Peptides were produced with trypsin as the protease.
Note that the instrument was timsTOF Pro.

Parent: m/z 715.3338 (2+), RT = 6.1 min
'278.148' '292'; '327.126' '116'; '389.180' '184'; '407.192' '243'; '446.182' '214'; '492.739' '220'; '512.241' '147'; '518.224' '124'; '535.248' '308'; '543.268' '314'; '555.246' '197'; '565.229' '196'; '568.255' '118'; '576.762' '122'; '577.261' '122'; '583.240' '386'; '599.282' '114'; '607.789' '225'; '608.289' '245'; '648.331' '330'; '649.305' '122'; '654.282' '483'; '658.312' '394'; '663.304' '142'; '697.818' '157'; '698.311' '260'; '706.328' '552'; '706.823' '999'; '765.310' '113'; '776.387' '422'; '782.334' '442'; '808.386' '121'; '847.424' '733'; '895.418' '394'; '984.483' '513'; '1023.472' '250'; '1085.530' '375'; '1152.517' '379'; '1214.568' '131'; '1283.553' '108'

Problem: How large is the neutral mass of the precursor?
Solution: That works out to 1428.653 Da: (m/z − 1.00728) × 2.

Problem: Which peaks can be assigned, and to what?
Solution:
278.148 y(2)
407.192 y(3)
535.248 y(4)
648.331 y(5)
776.387 y(6)
847.424 y(7)
984.483 y(8)
1085.530 y(9)
543.268 y(9)²⁺
1214.568 y(10)
607.789 y(10)²⁺
658.312 y(11)²⁺
446.182 b(4)
583.240 b(5)
654.282 b(6)
782.334 b(7)
895.418 b(8)
1023.472 b(9)
512.241 b(9)²⁺
1152.517 b(10)
576.762 b(10)²⁺
1283.553 b(11)
389.180 y(3)-H2O
518.224 y(4)-NH3
649.305 y(11)-H2O²⁺
327.126 b(3)-H2O
565.229 b(5)-H2O
765.310 b(7)-NH3
555.246 a(5)
706.328 precursor-H2O²⁺
706.823 precursor-NH3²⁺
577.261 b(10)²⁺+i
608.289 y(10)²⁺+i

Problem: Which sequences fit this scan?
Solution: NTETHAQLQEMK, probability 99%

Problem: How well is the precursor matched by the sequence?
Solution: We calculate m/z 715.3406, so the error is -9.6 ppm.

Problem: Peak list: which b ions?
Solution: b4, b5, b6, b7, b8, b9, b10 and b11.

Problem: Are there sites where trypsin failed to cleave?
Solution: None present.

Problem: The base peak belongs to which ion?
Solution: The signal at m/z 706.823 is annotated precursor-NH3²⁺: the whole peptide after loss of ammonia.